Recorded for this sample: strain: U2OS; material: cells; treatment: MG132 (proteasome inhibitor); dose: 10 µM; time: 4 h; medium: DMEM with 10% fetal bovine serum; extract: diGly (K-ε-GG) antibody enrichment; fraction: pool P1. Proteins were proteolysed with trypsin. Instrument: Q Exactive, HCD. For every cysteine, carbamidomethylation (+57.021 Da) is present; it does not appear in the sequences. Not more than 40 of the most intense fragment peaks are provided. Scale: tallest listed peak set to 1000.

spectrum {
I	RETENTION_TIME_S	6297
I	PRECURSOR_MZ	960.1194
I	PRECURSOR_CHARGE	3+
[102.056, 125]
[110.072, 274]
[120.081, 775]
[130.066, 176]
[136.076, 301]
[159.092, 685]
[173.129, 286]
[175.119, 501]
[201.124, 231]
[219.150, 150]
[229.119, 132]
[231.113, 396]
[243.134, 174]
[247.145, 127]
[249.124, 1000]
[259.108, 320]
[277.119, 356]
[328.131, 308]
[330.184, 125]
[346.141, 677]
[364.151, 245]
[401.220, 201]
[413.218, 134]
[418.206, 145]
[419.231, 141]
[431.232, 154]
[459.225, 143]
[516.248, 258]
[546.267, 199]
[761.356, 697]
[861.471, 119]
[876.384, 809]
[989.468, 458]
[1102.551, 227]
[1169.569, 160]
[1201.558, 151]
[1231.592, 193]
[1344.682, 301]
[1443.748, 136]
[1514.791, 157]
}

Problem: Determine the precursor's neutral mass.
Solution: M = (m/z − 1.00728) × 3 = 2877.336 Da.

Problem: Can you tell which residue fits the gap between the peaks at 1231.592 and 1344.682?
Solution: Here the gap is 113.090, a match for leucine or isoleucine (L/I) with its residue mass of 113.084.

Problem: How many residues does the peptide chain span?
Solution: The peptide is 24 residues long.

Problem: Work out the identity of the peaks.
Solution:
y1	175.119
y3	418.206
y4	546.267
y6	761.356
y7	876.384
y8	989.468
y9	1102.551
y10	1231.592
y11	1344.682
y12	1443.748
y13	1514.791
y20++	1201.558
b2	277.119
b3	364.151
y20-CH4SO++	1169.569
b2-H2O	259.108
b3-H2O	346.141
b4-H2O	459.225
b5-H2O	516.248
a1	102.056
a2	249.124
SL-CO internal	173.129
SL internal	201.124
ID internal	229.119
LE internal	243.134
immonium H	110.072
immonium F	120.081
immonium W	159.092

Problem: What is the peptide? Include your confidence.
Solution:
- EFSLGM(+15.99)WSCLHAVLELIDSQQQDR: 0.99